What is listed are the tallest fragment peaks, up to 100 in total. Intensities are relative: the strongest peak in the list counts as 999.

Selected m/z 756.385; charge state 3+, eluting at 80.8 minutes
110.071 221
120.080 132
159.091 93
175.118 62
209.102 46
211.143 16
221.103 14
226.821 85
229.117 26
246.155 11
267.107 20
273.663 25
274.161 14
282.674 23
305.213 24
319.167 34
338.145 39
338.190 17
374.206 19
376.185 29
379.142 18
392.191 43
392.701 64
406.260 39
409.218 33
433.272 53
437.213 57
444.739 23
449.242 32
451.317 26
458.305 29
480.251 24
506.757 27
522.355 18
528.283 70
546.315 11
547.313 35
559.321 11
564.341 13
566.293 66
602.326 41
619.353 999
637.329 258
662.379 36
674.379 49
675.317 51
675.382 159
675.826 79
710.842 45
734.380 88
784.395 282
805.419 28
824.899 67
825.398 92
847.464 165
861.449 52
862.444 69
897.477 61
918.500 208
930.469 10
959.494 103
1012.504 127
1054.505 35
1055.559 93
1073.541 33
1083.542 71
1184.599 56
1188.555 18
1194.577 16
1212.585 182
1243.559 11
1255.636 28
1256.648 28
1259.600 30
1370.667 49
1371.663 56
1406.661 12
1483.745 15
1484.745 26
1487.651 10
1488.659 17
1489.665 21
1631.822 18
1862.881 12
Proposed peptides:
1) [+304.2071]-TC[+57.0215]AFIDAEHALDPIYAR	very strong
Modified residues: a TMTpro tag on the N-terminus and carbamidomethylation on C2
Chemical formula: C95[13C]7H156N24[15N]2O30S
Monoisotopic mass: 2266.1377 Da
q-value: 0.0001
Measured neutral mass: 2266.133 Da
Stretches of unproven order: P13-I14
Fragment ions: 175.118 = y1; 246.155 = y2; 409.218 = y3; 619.353 = y5; 734.380 = y6; 847.464 = y7; 918.500 = y8; 1055.559 = y9; 528.283 = y9++; 1184.599 = y10; 1255.636 = y11; 1370.667 = y12; 1483.745 = y13; 406.260 = b1; 566.293 = b2; 637.329 = b3; 784.395 = b4; 897.477 = b5; 1012.504 = b6; 1083.542 = b7; 1212.585 = b8; 710.842 = b10++; 824.899 = b12++; 392.191 = y3-NH3; 602.326 = y5-NH3; 1194.577 = b8-H2O; 209.102 = int(HA); 211.143 = int(PI); 229.117 = int(ID); 267.107 = int(EH); 338.145 = int(AEH); 374.206 = int(PIY); 376.185 = int(FID); 379.142 = int(C[+57.0215]AF); 437.213 = int(HALD); 110.071 = H immonium; 120.080 = F immonium; 305.213 = intact tag; 825.398 = b12++ isotope; 1256.648 = y11 isotope; 1371.663 = y12 isotope; 1484.745 = y13 isotope

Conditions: Proteolysis: trypsin. Instrument | Orbitrap Fusion Lumos.